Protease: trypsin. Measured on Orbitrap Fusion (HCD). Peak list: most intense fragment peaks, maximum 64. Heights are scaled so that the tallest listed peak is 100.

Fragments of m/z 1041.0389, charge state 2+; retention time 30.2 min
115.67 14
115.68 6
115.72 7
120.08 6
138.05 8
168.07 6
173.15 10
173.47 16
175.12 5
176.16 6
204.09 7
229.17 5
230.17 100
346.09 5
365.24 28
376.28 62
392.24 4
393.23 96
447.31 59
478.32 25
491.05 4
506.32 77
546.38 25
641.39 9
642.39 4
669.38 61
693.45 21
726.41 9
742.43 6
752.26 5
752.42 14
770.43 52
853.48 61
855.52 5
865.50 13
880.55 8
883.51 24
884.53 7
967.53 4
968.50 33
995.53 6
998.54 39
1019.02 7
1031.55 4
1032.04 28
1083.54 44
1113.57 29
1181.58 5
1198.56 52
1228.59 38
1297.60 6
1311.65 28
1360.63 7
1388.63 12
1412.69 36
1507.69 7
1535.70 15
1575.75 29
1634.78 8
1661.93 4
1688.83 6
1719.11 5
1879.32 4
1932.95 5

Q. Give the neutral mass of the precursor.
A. It comes to 2080.063 Da, via (m/z − 1.00728) × 2.

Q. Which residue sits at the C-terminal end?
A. K (lysine).

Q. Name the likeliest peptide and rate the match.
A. [+229.1629]-YIYTIDDDC[+57.0215]FVAK[+229.1629]
Conf.: 99%

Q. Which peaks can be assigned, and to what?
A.
m/z 376.28: y(1)+
m/z 447.31: y(2)+
m/z 546.38: y(3)+
m/z 693.45: y(4)+
m/z 853.48: y(5)+
m/z 968.50: y(6)+
m/z 1083.54: y(7)+
m/z 1198.56: y(8)+
m/z 1311.65: y(9)+
m/z 1412.69: y(10)+
m/z 1575.75: y(11)+
m/z 1688.83: y(12)+
m/z 393.23: b(1)+
m/z 506.32: b(2)+
m/z 669.38: b(3)+
m/z 770.43: b(4)+
m/z 883.51: b(5)+
m/z 998.54: b(6)+
m/z 1113.57: b(7)+
m/z 1228.59: b(8)+
m/z 1388.63: b(9)+
m/z 1535.70: b(10)+
m/z 752.42: b(4)-H2O+
m/z 865.50: b(5)-H2O+
m/z 365.24: a(1)+
m/z 478.32: a(2)+
m/z 641.39: a(3)+
m/z 742.43: a(4)+
m/z 855.52: a(5)+
m/z 1360.63: a(9)+
m/z 1032.04: parent-H2O++
m/z 120.08: Imm-F
m/z 230.17: tag ion

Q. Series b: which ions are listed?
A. b1, b2, b3, b4, b5, b6, b7, b8, b9 and b10.

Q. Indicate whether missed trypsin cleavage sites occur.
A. No missed cleavages.